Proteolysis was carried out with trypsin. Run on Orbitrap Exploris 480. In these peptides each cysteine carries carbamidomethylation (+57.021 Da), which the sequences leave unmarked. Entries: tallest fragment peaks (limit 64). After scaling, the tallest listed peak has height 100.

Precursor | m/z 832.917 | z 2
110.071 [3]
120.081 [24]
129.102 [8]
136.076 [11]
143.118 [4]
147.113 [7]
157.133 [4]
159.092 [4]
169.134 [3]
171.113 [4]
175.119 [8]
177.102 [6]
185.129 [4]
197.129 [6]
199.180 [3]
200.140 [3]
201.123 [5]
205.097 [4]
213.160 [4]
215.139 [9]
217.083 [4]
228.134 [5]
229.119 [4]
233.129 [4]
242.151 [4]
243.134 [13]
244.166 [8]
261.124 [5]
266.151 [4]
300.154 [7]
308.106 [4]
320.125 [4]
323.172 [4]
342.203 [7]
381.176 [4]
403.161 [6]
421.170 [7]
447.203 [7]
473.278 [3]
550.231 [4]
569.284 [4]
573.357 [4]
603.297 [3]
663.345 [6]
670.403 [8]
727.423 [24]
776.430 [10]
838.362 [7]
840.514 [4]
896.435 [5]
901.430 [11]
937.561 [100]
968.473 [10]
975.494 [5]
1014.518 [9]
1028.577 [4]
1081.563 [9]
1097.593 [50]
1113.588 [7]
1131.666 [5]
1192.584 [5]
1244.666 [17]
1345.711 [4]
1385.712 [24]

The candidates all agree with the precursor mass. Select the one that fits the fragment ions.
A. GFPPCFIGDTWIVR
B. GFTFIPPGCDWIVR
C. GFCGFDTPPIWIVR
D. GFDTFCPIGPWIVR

Final answer: D, GFDTFCPIGPWIVR. Compare the matched b and y ions: 3 for A, 4 for B, 3 for C and 12 for D.

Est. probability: 0.99
Peak annotations:
937.561 → y8
1097.593 → y9
120.081 → immonium F
727.423 → y6
1244.666 → y10
175.119 → y1
670.403 → y5
421.170 → b4
403.161 → b4-H2O
177.102 → a2
205.097 → b2
159.092 → immonium W
840.514 → y7
573.357 → y4
143.118 → int. IG-CO
217.083 → int. DT
1345.711 → y11
213.160 → int. IV
308.106 → int. FC
171.113 → int. IG
320.125 → b3
550.231 → b5-H2O